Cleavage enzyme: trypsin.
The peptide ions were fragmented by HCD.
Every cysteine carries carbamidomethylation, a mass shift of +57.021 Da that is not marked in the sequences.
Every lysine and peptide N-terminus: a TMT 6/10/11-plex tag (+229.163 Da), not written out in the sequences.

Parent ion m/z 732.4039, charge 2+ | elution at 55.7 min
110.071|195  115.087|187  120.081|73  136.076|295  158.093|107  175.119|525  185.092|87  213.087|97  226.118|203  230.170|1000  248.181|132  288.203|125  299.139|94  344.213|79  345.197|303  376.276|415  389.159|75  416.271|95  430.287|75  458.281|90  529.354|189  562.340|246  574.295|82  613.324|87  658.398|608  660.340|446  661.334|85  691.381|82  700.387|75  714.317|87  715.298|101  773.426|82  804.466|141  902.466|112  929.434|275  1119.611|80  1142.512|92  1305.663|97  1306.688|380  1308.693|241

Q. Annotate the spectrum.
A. y1 +K 376.276; y3 +GE 562.340; y4 +E 691.381; y5 +I 804.466; y8 +ISD 1119.611; b1 +D 345.197; b2 +I 458.281; b4 +SD 660.340; b5 +I 773.426; b6 +E 902.466; a2 430.287; intact tag 230.170

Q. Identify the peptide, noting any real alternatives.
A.
#1 DISDIEGEK 99%

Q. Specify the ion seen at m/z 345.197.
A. The peak at m/z 345.197 is b1: the first residue (D), charge 1+.